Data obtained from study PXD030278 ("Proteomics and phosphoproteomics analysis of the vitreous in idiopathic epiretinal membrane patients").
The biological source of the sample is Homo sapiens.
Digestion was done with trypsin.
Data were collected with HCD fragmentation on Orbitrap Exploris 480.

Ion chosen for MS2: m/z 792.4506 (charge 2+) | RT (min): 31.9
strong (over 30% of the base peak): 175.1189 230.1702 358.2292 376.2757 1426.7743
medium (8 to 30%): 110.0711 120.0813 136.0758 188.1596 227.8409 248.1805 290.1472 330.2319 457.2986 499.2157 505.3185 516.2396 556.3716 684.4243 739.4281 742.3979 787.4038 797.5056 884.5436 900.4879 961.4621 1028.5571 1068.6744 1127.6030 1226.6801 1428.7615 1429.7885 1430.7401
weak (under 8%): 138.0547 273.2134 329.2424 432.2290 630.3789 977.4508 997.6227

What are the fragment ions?
y1 (175.1189), y2 (290.1472), y4 (516.2396), y7 (787.4038), y8 (900.4879), y9 (1028.5571), y10 (1127.6030), y11 (1226.6801), b1 (358.2292), b2 (457.2986), b3 (556.3716), b4 (684.4243), b5 (797.5056), b6 (884.5436), b7 (997.6227), b8 (1068.6744), y4-NH3 (499.2157), a1 (330.2319), cleaved tag (230.1702)

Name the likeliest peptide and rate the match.
#1 [TMT6plex]-QVVQLSLAPEDR (almost certain)

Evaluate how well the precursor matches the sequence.
m/z calculated: 792.4514. Resulting error: -1.0 ppm.

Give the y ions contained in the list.
y1, y2, y4, y7, y8, y9, y10 and y11.

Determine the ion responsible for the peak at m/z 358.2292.
Identity of m/z 358.2292: b1 - the first residue (Q), charge 1+.